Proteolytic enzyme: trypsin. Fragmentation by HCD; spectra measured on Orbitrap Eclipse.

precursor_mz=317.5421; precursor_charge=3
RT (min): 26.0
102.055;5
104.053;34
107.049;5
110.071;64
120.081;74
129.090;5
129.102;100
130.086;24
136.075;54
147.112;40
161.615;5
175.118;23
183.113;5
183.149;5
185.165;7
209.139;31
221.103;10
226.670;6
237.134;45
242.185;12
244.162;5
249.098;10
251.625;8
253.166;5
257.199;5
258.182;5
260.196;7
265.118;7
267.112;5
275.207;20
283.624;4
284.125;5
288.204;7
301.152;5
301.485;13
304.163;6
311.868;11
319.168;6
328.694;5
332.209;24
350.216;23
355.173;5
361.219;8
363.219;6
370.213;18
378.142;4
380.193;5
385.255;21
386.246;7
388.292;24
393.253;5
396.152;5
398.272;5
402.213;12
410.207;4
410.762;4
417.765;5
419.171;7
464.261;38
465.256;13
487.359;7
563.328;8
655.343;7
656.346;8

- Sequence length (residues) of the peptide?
  8 amino acid residues.

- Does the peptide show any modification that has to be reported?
  Negative.

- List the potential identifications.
  1) HVLNVLKK	near certain, 99%

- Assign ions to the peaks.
  147.112 [y1], 275.207 [y2], 388.292 [y3], 487.359 [y4], 237.134 [b2], 350.216 [b3], 464.261 [b4], 563.328 [b5], 129.102 [y1-H2O], 130.086 [y1-NH3], 257.199 [y2-H2O], 258.182 [y2-NH3], 332.209 [b3-H2O], 209.139 [a2], 311.868 [parent-NH3 3+], 110.071 [imm H]

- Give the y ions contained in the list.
  y1, y2, y3 and y4.

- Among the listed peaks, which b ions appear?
  b2, b3, b4 and b5.

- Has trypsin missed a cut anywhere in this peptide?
  1, located after K7.

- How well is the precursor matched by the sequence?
  Calculated m/z: 317.5430; error: -3.0 ppm.